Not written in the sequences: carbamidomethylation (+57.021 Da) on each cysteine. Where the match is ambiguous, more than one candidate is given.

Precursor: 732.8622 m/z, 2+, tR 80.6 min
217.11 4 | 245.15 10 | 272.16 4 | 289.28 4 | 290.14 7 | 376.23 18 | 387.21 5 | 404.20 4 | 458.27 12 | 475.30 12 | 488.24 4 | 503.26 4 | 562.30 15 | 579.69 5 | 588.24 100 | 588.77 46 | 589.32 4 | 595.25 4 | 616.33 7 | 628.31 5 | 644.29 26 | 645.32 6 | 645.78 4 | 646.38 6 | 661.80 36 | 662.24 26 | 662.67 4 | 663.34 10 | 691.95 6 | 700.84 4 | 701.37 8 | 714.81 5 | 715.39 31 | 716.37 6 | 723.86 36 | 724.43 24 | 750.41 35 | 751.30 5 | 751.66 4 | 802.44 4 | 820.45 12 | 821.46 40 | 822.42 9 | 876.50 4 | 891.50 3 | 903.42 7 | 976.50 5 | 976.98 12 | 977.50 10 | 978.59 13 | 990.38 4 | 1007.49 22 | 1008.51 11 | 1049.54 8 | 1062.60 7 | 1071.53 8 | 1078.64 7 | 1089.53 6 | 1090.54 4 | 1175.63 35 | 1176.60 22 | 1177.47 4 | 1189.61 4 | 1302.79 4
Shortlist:
1) AAFPAWASTSVSNR	near certain, 99%
Molecular formula: C65H97N19O20; Monoisotopic mass: 1463.7157 Da; Precursor error: -4.0 ppm; Matched intensity: 67%; Bond coverage: 11 of 13; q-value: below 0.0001; Protein match: methylmalonate-semialdehyde dehydrogenase (CoA acylating) (AB1Y20_006034, A0AB34J4L3); Taxon: Prymnesium parvum; Measured neutral mass: 1463.710 Da
Peak annotations: y11²⁺ (588.24) | y8 (821.46) | precursor-H2O²⁺ (723.86) | y12²⁺ (661.80) | y11 (1175.63) | y7 (750.41) | b7 (715.39) | b6 (644.29) | b12 (1176.60) | y9 (1007.49) | y3 (376.23) | y5 (562.30) | b5 (458.27) | y4 (475.30) | y9 isotope (1008.51) | y6 (663.34) | y8 isotope (822.42) | b11-H2O (1071.53) | a6 (616.33) | y10 (1078.64) | b9 (903.42) | b3 (290.14) | b11 (1089.53) | y6-NH3 (646.38) | b7 isotope (716.37) | b4 (387.21) | y7 isotope (751.30) | b12 isotope (1177.47) | b8 (802.44) | b11 isotope (1090.54) | y2 (289.28)

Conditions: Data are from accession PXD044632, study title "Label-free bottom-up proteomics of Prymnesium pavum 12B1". This sample is of Prymnesium parvum origin. Recorded for this sample: strain: 12B1; material: lyophilized cell pellet; extract: tryptic peptides (urea/SDS lysate). Digested with trypsin. Instrument and fragmentation method: Orbitrap Fusion, CID. Low-resolution MS/MS; allow 0.5 m/z on fragment masses.